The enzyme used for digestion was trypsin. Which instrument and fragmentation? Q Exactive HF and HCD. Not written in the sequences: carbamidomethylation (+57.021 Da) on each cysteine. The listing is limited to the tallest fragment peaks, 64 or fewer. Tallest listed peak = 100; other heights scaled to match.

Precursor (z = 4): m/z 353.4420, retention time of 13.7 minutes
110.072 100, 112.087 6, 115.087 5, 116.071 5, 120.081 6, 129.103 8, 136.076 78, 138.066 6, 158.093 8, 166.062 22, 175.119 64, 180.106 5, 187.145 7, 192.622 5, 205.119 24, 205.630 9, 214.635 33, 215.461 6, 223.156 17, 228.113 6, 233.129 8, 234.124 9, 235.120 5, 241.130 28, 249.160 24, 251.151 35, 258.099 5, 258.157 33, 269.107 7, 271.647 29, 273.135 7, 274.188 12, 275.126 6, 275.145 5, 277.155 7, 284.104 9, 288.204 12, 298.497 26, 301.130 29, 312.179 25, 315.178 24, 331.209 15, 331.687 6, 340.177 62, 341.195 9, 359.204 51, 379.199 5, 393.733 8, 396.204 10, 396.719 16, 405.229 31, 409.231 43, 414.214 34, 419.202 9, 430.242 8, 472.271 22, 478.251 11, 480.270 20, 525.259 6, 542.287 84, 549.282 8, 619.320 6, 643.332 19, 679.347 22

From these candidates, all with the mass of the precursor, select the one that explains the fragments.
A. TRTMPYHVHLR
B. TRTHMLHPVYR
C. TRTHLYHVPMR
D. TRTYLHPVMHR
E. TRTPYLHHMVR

E

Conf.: 0.99
Annotated peaks: 110.072 (immonium H), 542.287 (y4), 136.076 (immonium Y), 175.119 (y1), 340.177 (y5²⁺), 359.204 (b3), 251.151 (int(LH)), 258.157 (b2), 405.229 (y3), 271.647 (y4²⁺), 241.130 (b2-NH3), 249.160 (int(YL-CO)), 679.347 (y5), 223.156 (int(LH-CO)), 396.719 (y6²⁺), 331.209 (a3), 274.188 (y2), 478.251 (y7²⁺), 341.195 (b3-H2O), 158.093 (y1-NH3), 277.155 (int(YL)), 269.107 (int(HM)), 275.126 (int(HH)), 112.087 (immonium R-NH3), 619.320 (b5), 525.259 (y4-NH3), 180.106 (b3²⁺)
Apparently also in the isolation window: YHLYAPHR, 3+, precursor 352.85. Ions: 301.130 (b2), 312.179 (y2), 409.231 (y3), 414.214 (b3), 480.270 (y4), 643.332 (y5)